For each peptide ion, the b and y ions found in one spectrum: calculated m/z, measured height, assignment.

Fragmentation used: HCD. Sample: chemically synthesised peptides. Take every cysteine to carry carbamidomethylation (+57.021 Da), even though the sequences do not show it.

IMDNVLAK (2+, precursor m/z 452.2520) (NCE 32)
147.11=20 "y1+"
218.15=32 "y2+"
245.13=8 "b2+"
331.23=44 "y3+"
360.16=2 "b3+"
395.71=3 "y7++"
430.30=9 "y4+"
474.20=2 "b4+"
544.35=22 "y5+"
573.27=10 "b5+"
659.37=100 "y6+"
790.41=100 "y7+"

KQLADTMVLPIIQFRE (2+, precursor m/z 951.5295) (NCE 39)
148.06=6 "y1+"
257.16=22 "b2+"
304.16=8 "y2+"
370.24=22 "b3+"
441.28=13 "b4+"
451.23=12 "y3+"
556.31=11 "b5+"
579.29=16 "y4+"
657.36=5 "b6+"
692.37=15 "y5+"
788.40=6 "b7+"
805.46=5 "y6+"
887.47=6 "b8+"
902.51=100 "y7+"
1000.55=4 "b9+"
1015.59=47 "y8+"
1114.66=33 "y9+"
1245.70=23 "y10+"
1346.75=28 "y11+"
1461.78=9 "y12+"
1532.81=4 "y13+"

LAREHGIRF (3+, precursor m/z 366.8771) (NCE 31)
304.17=7 "b5++"
315.18=5 "y5++"
322.19=4 "y2+"
332.68=4 "b6++"
341.23=3 "b3+"
379.70=1 "y6++"
435.27=5 "y3+"
457.75=8 "y7++"
470.27=4 "b4+"
492.29=36 "y4+"
493.27=100 "y8++"
629.35=5 "y5+"
664.35=3 "b6+"
758.39=3 "y6+"

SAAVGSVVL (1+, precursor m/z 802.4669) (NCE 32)
159.08=15 "b2+"
230.11=100 "b3+"
231.17=24 "y2+"
329.18=50 "b4+"
386.20=24 "b5+"
473.24=41 "b6+"
572.30=26 "b7+"
573.36=5 "y6+"
671.37=7 "b8+"

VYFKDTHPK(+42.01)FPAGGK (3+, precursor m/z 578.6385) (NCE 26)
147.11=3 "y1+"
204.13=1 "y2+"
261.16=1 "y3+"
263.14=16 "b2+"
410.21=1 "b3+"
422.24=67 "y8++"
429.25=7 "y5+"
446.22=4 "b7++"
541.29=26 "y10++"
576.31=7 "y6+"
579.80=1 "b9++"
598.81=10 "y11++"
653.33=15 "b5+"
662.85=20 "y12++"
736.39=100 "y13++"
737.38=4 "b12++"
746.42=1 "y7+"
754.38=3 "b6+"
794.40=3 "b14++"
817.92=20 "y14++"
843.47=25 "y8+"
891.44=16 "b7+"
1081.58=1 "y10+"
1196.61=1 "y11+"

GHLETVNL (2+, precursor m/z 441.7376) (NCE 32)
132.10=49 "y1+"
195.09=80 "b2+"
246.14=27 "y2+"
269.63=4 "b5++"
308.17=69 "b3+"
413.23=4 "y7++"
437.21=51 "b4+"
538.26=100 "b5+"
575.30=2 "y5+"
637.33=27 "b6+"
751.37=10 "b7+"
825.45=16 "y7+"

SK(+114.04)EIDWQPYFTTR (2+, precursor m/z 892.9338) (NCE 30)
175.12=4 "y1+"
276.17=5 "y2+"
330.18=18 "b2+"
377.21=12 "y3+"
459.22=28 "b3+"
524.28=8 "y4+"
572.30=12 "b4+"
687.35=14 "y5+"
784.40=100 "y6+"
849.42=2 "y12++"
873.41=7 "b6+"
912.46=33 "y7+"
1001.47=12 "b7+"
1098.54=42 "y8+"
1213.56=46 "y9+"
1326.65=27 "y10+"
1408.65=1 "b10+"
1455.69=32 "y11+"

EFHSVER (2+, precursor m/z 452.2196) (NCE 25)
175.12=8 "y1+"
277.12=3 "b2+"
304.16=5 "y2+"
314.16=100 "y5++"
387.70=20 "y6++"
403.23=9 "y3+"
414.18=15 "b3+"
490.26=59 "y4+"
501.21=2 "b4+"
627.32=29 "y5+"
729.32=2 "b6+"

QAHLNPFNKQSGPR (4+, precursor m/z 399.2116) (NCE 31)
136.59=2 "y2++"
175.12=15 "y1+"
200.10=6 "b2+"
272.17=19 "y2+"
329.19=40 "y3+"
331.17=2 "b6++"
336.69=3 "y6++"
337.16=27 "b3+"
350.85=2 "b9+++"
382.20=2 "y10+++"
393.71=8 "y7++"
404.71=2 "b7++"
416.23=100 "y4+"
450.25=8 "b4+"
467.25=3 "y8++"
489.26=4 "y13+++"
515.78=7 "y9++"
544.28=50 "y5+"
564.29=6 "b5+"
572.80=14 "y10++"
672.38=6 "y6+"
786.42=10 "y7+"
808.41=8 "b7+"

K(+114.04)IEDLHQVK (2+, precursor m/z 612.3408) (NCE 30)
147.11=16 "y1+"
246.18=17 "y2+"
356.23=26 "b2+"
374.24=15 "y3+"
425.72=4 "b6++"
485.27=11 "b3+"
489.75=26 "b7++"
511.30=19 "y4+"
539.29=13 "b8++"
600.30=10 "b4+"
624.38=21 "y5+"
713.38=9 "b5+"
739.41=22 "y6+"
850.44=28 "b6+"
868.45=100 "y7+"
978.50=16 "b7+"
981.54=27 "y8+"
1077.57=13 "b8+"